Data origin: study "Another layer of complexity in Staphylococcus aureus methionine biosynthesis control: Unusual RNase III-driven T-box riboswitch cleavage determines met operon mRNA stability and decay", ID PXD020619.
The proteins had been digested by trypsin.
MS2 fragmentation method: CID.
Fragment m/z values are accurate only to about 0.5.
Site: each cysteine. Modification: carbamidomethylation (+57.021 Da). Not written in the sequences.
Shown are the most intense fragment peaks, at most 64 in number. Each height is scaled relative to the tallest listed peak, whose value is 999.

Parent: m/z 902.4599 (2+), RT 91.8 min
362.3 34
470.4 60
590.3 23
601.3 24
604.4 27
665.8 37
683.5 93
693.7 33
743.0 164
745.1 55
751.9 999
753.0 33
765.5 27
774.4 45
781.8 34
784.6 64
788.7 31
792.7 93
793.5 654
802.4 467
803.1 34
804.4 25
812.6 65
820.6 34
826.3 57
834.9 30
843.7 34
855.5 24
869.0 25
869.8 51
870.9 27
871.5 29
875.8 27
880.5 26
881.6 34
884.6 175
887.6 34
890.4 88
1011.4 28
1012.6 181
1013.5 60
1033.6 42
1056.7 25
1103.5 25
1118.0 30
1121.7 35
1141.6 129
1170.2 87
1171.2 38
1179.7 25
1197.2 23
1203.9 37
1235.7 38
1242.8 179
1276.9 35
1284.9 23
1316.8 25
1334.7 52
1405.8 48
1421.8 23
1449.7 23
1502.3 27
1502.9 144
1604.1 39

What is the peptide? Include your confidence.
VTTPYTEISENVSDIK(+8.01) 99%

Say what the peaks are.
[(470.4, "y4"), (683.5, "y6"), (743.0, "y13-H2O++"), (751.9, "y13++"), (774.4, "b7-H2O"), (792.7, "b7"), (793.5, "y14-H2O++"), (802.4, "y14++"), (812.6, "y7"), (881.6, "y8-H2O"), (887.6, "b8-H2O"), (1012.6, "y9"), (1013.5, "y9 iso1"), (1121.7, "b10"), (1141.6, "y10"), (1235.7, "b11"), (1242.8, "y11"), (1316.8, "b12-H2O"), (1334.7, "b12"), (1405.8, "y12"), (1421.8, "b13"), (1502.9, "y13"), (1604.1, "y14")]

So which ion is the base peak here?
It is y13++ at m/z 751.9: the last 13 residues (PYTEISENVSDIK), charge 2+.

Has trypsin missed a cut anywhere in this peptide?
None.